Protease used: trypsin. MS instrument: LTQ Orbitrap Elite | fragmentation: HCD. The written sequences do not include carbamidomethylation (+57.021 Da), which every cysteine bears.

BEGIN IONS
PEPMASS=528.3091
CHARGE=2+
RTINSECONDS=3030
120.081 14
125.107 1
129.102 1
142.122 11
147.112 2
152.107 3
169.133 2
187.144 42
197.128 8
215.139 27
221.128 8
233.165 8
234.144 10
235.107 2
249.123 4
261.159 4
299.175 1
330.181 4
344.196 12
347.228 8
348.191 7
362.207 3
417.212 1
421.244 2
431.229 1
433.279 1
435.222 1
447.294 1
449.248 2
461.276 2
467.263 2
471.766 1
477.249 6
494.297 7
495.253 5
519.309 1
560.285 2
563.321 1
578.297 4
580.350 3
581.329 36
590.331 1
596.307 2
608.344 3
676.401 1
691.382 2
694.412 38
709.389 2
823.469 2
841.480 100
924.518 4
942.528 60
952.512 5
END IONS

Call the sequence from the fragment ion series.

Neutral precursor mass: 1054.604 Da, from m/z 528.3091 at charge 2+.

y fragments, read from the C-terminus, starting with one water and one proton (19.018):
y1 147.112: +128.094 = K
y2 234.144: +87.032 = S
y3 347.228: +113.084 = L/I
y4 494.297: +147.069 = F
y5 581.329: +87.032 = S
y6 694.412: +113.083 = L/I
y7 841.480: +147.068 = F
y8 942.528: +101.048 = T
The last y ion falls 113.08 short of MH+, which corresponds to L/I

b series from the N-terminal end, starting value H+ (1.007):
b2 215.139: +214.132 = possibly L/I + T (order not shown)
b3 362.207: +147.068 = F
b? 709.389: +347.182 = a stretch of undetermined residues
Last b ion to whole peptide (MH+, less water): 328.21 = a stretch of undetermined residues

ITFLSFISK is the matched peptide, and its calculated mass is 1054.606 Da. The ladders do not distinguish L from I.

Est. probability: 0.99
Interpreted peaks: 841.480 (y7) | 942.528 (y8) | 187.144 (a2) | 694.412 (y6) | 581.329 (y5) | 215.139 (b2) | 120.081 (F immonium) | 344.196 (b3-18) | 234.144 (y2) | 221.128 (int(TF-28)) | 347.228 (y3) | 233.165 (int(FL-28)) | 197.128 (b2-18) | 494.297 (y4) | 348.191 (int(FLS)) | 924.518 (y8-18) | 249.123 (int(TF)) | 330.181 (int(FLS-18)) | 261.159 (int(FL)) | 362.207 (b3) | 823.469 (y7-18) | 421.244 (y7^2) | 709.389 (b6) | 147.112 (y1) | 235.107 (int(SF)) | 461.276 (int(LSFI)) | 691.382 (b6-18) | 519.309 (precursor-18^2) | 435.222 (int(SFIS)) | 563.321 (y5-18) | 129.102 (y1-18) | 676.401 (y6-18) | 471.766 (y8^2)